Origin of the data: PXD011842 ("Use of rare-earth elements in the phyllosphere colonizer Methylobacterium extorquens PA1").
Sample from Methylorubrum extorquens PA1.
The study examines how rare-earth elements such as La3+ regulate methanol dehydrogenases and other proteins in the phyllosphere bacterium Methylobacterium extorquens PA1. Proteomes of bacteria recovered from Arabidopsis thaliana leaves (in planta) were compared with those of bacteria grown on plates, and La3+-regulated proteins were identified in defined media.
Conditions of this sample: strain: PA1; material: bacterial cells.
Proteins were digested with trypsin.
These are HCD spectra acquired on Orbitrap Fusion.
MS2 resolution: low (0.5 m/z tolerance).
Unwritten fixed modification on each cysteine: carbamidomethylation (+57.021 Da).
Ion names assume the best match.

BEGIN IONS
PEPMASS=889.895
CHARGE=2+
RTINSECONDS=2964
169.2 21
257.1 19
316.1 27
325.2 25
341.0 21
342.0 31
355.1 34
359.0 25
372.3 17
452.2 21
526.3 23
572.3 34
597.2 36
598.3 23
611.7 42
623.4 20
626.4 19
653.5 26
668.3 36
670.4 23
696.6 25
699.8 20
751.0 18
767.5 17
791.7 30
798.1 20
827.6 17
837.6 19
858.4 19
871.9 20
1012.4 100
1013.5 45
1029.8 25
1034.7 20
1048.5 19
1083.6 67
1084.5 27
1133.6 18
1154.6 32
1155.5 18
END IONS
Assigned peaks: y(8) 1012.4; y(9) +A 1083.6; y(10) +A 1154.6; b(7) 696.6; b(8) +A 767.5; a(2) 169.2; y(8) M+1 1013.5; y(9) M+1 1084.5; y(10) M+1 1155.5
Putative peptide: VPEDALAAPCGCYAER
Posterior probability: 0.90
Mods: only the fixed ones
Share of listed intensity explained: 32%
Bonds covered: 3 of 15
Neutral mass: 1777.775 Da
Order taken from the database: V1-L6, P9-R16